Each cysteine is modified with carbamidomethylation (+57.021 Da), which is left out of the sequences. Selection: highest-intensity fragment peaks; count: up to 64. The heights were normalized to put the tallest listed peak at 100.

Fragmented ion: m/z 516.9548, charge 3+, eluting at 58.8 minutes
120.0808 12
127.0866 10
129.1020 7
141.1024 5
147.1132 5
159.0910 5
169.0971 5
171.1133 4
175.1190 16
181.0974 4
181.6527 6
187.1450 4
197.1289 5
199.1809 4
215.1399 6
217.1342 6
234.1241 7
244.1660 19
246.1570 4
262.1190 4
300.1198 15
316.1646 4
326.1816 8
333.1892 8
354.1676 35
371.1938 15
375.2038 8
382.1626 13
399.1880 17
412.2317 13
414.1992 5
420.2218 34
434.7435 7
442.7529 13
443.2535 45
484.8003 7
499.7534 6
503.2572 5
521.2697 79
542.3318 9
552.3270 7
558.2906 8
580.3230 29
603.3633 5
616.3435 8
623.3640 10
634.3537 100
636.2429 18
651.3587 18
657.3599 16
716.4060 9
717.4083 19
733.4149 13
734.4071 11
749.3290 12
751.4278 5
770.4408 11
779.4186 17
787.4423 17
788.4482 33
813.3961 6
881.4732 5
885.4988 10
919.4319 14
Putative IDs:
  RPGTPAAQLDGQLPK (prob. 0.99)
Mods: none | Formula: C67H113N21O21 | Precursor error: +0.4 ppm | Backbone bonds with an ion: 8 of 14 | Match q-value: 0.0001 | Protein: tRNA-2-methylthio-N(6)-dimethylallyladenosine synthase (miaB, P9WK05) | Order not shown by the fragments: R1-T4, P5-A6, G11-L13
Peak labels: 147.1132 is y1 +K | 244.1660 is y2 +P | 542.3318 is y5 +GQL | 657.3599 is y6 +D | 770.4408 is y7 +L | 412.2317 is b4 | 580.3230 is b6 +PA | 651.3587 is b7 +A | 326.1816 is b7 2+ | 779.4186 is b8 +Q | 129.1020 is y1-H2O | 881.4732 is y8-NH3 | 552.3270 is a6 | 623.3640 is a7 | 751.4278 is a8

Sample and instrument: Sample origin: Mycobacterium tuberculosis H37Rv. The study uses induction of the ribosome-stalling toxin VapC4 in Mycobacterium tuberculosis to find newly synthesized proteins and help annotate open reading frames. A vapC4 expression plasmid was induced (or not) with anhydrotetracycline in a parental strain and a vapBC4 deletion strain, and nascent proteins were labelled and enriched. The digesting enzyme was trypsin. The mass spectrometer was Orbitrap Eclipse.